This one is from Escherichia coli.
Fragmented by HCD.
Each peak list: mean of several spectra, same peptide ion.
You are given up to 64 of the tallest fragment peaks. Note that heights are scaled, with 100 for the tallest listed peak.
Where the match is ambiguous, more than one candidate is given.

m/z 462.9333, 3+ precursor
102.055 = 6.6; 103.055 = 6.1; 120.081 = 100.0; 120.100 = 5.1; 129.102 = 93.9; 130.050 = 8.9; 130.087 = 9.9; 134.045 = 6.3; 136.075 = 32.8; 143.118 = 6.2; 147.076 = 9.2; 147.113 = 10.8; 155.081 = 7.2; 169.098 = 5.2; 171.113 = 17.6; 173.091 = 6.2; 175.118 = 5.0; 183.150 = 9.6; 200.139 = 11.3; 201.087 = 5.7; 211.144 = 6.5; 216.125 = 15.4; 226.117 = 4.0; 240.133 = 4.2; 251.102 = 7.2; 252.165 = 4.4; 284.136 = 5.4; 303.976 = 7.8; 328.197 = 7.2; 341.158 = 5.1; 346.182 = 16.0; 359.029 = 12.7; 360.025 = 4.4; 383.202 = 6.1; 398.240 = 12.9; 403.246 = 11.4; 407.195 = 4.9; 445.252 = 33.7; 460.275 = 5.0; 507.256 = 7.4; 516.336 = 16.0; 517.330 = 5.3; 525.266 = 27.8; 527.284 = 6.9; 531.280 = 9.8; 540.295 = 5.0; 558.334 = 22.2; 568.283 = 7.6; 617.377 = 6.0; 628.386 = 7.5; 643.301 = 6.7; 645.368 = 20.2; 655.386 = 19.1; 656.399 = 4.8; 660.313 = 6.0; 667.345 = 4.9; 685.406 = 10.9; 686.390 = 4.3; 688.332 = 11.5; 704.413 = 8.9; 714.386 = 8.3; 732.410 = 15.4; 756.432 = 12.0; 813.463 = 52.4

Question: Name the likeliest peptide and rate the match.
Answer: RFVLESPLVNGR (prob. 0.99)

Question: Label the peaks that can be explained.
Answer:
- 102.055: imm(E)
- 120.081: imm(F)
- 175.118: y(1)
- 328.197: y(6)^2
- 346.182: y(3)
- 403.246: b(3)
- 445.252: y(4)
- 516.336: b(4)
- 517.330: b(4) iso1
- 558.334: y(5)
- 617.377: a(5)
- 645.368: b(5)
- 655.386: y(6)
- 656.399: y(6) iso1
- 704.413: a(6)
- 714.386: b(6)-18
- 732.410: b(6)

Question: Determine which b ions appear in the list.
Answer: b3, b4, b5 and b6.

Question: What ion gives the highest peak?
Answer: The signal at m/z 120.081 corresponds to imm(F), namely the immonium ion of phenylalanine.

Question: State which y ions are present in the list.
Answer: y1, y3, y4, y5 and y6.

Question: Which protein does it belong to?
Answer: Inner membrane protein YbbJ (ybbJ, P0AAS3), residues 100 to 111.